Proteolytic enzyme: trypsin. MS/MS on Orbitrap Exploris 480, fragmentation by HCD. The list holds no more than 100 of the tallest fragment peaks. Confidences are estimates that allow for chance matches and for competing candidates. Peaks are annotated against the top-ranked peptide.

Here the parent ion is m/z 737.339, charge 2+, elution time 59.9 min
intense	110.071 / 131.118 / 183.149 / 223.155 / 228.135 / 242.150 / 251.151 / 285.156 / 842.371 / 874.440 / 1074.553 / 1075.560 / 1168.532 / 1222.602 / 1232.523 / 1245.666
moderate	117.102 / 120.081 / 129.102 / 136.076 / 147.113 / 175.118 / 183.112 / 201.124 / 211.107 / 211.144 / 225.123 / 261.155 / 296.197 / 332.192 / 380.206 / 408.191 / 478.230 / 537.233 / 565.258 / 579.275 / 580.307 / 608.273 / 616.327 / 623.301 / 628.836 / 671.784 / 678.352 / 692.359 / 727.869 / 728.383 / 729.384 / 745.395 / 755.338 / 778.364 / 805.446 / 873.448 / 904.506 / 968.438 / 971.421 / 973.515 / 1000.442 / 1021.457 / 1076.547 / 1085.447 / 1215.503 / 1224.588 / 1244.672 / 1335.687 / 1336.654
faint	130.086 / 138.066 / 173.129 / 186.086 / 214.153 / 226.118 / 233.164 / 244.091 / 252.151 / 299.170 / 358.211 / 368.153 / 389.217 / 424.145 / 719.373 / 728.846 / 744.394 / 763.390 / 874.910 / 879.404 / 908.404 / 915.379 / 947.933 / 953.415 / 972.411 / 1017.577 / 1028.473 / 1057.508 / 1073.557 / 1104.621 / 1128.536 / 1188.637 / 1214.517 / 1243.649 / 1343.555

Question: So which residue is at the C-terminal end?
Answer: K (lysine).

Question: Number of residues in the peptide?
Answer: It has 12 residues.

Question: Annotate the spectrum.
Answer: y1 at 147.113; y2 at 261.155; y3 at 408.191; y4 at 537.233; y5 at 608.273; y6 at 755.338; y7 at 842.371; y8 at 971.421; y9 at 1085.447; y10 at 1232.523; b2 at 242.150; b3 at 389.217; y1-18 at 129.102; y1-17 at 130.086; y9-64 at 1021.457; y10-64 at 1168.532; y10-18 at 1214.517; y10-17 at 1215.503; y11-17 at 1343.555; y11-18^2 at 671.784; b2-17 at 225.123; a2 at 214.153; immonium F at 120.081

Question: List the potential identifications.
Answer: IQFNESFAEM(+15.99)NK
How sure: 99%

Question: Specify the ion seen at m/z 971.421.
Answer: m/z 971.421: y8, the last 8 residues (ESFAEMNK), charge 1+.

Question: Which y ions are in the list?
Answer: y1, y2, y3, y4, y5, y6, y7, y8, y9 and y10.

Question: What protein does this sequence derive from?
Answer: Cytochrome c oxidase subunit 4 isoform 1, mitochondrial (Cox4i1, P10888), residues 84 to 95.